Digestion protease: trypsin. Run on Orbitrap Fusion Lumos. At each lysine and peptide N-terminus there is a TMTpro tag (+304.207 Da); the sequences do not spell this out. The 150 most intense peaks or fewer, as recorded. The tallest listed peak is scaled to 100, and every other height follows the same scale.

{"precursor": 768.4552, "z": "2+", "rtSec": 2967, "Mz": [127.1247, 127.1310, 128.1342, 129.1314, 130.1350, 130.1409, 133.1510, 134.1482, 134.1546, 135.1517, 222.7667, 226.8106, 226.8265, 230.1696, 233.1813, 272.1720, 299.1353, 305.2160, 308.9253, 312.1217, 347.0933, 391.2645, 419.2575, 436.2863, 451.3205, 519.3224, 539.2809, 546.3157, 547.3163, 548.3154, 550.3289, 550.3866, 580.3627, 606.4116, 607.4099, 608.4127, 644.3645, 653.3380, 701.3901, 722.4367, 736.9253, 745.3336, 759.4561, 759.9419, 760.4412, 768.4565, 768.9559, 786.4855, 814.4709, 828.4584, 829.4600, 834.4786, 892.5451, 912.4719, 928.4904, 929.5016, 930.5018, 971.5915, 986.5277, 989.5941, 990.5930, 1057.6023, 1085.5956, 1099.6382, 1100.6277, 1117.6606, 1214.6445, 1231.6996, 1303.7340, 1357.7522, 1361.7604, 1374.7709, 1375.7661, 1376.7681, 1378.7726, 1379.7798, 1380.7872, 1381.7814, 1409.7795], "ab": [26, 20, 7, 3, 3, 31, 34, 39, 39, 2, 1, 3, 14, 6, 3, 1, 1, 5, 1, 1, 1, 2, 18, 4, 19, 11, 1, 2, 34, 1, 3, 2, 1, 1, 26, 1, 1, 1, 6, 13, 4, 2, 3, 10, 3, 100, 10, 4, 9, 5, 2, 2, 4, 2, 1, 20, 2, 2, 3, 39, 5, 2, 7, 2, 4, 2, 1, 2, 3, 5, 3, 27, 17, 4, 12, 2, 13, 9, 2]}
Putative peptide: NQPDNVIK, fair; else NQPDNIVK, speculative
The order of two neighbouring residues is in doubt.
Neutral mass: 1534.896 Da
Fragment annotation under the best match:
y1	451.3205
y5	892.5451
y6	989.5941
y7	1117.6606
b1	419.2575
b2	547.3163
b3	644.3645
b7	1085.5956
y6-H2O	971.5915
y7-H2O	1099.6382
y7-NH3	1100.6277
y7-H2O^2+	550.3289
a1	391.2645
a2	519.3224
a7	1057.6023
precursor-H2O^2+	759.4561
precursor-NH3^2+	759.9419
precursor^2+	768.4565
int(PDNVI)	539.2809
intact tag	305.2160
tag reporter	127.1247
tag reporter	127.1310
tag reporter	128.1342
tag reporter	129.1314
tag reporter	130.1350
tag reporter	130.1409
tag reporter	133.1510
tag reporter	134.1482
tag reporter	134.1546
tag reporter	135.1517
b2 isotope	548.3154
precursor-NH3^2+ isotope	760.4412
precursor^2+ isotope	768.9559
y6 isotope	990.5930